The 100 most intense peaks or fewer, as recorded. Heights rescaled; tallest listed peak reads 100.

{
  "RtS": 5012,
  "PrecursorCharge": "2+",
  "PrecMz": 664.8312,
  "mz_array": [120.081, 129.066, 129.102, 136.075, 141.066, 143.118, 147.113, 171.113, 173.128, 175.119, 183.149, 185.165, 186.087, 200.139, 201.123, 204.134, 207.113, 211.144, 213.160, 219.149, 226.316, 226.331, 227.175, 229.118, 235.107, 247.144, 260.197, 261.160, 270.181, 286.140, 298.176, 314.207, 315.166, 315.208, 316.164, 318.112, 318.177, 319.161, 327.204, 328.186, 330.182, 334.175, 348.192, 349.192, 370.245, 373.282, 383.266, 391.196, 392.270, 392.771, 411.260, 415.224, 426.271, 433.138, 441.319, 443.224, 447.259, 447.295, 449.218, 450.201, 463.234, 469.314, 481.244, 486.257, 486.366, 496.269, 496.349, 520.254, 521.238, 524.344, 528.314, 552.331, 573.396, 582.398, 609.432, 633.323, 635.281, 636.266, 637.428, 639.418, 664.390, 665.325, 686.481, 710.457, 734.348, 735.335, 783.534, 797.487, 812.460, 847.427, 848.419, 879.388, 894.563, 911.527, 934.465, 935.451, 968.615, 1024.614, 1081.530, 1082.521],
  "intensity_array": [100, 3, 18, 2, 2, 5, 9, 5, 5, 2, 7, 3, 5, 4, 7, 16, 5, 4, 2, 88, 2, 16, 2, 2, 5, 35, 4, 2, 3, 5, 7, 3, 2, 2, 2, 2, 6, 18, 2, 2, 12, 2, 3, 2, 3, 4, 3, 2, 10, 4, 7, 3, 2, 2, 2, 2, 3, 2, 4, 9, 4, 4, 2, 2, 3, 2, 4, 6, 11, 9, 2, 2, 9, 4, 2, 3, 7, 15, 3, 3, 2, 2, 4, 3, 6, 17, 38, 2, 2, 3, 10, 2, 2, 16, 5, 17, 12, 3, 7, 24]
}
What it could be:
1. TLEHLQSGQMGK: 90%
PTMs: none
Monoisotopic mass: 1327.6554 Da
Error: -5.7 ppm
Matched intensity: 7%
Neutral mass: 1327.648 Da
Residues the ladder does not order: T1-H4, L5-S7, Q9-M10
Ion assignments:
147.113 y1
204.134 y2
463.234 y4
520.254 y5
481.244 b4
129.102 y1-H2O

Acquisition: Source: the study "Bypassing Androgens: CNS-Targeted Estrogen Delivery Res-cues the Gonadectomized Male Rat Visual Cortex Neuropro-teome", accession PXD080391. Sample: Rattus norvegicus. Sample conditions: strain: Brown Norway; material: visual cortex. The protease used was trypsin. Instrument: Orbitrap Exploris 480.